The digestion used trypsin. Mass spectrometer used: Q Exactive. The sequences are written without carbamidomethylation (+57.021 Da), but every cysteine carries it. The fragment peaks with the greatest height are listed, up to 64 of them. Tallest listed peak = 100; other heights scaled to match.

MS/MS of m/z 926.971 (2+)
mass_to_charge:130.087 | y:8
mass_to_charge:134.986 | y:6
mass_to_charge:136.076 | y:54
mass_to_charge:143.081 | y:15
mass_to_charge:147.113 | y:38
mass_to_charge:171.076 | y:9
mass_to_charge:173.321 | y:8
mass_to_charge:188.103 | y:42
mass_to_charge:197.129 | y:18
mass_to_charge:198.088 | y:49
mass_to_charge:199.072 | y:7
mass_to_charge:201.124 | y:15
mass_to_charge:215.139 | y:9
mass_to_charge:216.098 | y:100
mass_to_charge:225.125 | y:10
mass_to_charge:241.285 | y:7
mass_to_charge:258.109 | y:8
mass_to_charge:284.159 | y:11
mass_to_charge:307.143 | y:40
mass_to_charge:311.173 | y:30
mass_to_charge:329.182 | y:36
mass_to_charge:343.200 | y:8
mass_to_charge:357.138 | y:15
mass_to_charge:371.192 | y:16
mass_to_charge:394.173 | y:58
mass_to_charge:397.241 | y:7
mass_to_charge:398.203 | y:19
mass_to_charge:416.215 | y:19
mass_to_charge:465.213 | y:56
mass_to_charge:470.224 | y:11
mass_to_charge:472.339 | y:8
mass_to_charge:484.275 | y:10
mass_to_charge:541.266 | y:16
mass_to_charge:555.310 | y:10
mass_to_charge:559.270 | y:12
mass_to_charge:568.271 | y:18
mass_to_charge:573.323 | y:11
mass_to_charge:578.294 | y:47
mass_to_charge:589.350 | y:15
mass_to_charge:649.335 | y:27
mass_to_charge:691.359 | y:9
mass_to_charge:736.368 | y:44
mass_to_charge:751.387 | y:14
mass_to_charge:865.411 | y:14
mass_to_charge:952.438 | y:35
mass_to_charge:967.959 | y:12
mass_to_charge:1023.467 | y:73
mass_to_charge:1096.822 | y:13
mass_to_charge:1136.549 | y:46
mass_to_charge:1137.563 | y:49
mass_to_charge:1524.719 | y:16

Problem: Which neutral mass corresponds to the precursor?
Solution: (m/z − 1.00728) × 2 = 1851.927 Da.

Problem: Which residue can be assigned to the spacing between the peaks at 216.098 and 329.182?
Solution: Difference 113.084, in line with leucine or isoleucine (L/I) (residue mass 113.084).

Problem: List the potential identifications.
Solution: NTLSSTILASESAIASCK (confidence 99%)

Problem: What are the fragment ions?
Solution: 216.098: b2, 1023.467: y10, 394.173: y3, 465.213: y4, 198.088: b2-H2O, 578.294: y5, 1136.549: y11, 736.368: y7, 188.103: a2, 307.143: y2, 147.113: y1, 329.182: b3, 952.438: y9, 311.173: b3-H2O, 649.335: y6, 398.203: b4-H2O, 416.215: b4, 197.129: int(TL-H2O), 201.124: int(LS), 865.411: y8, 215.139: int(TL), 343.200: int(SAIA), 130.087: y1-NH3, 199.072: b2-NH3

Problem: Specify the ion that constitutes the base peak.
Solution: Ion b2 is the peak at m/z 216.098: the first 2 residues (NT), charge 1+.

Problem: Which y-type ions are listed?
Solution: y1, y2, y3, y4, y5, y6, y7, y8, y9, y10 and y11.

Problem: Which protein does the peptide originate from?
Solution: M16 family peptidase (TPE_0403, S6A7Y6, Treponema pedis), residues 971 to 988.

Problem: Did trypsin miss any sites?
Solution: No.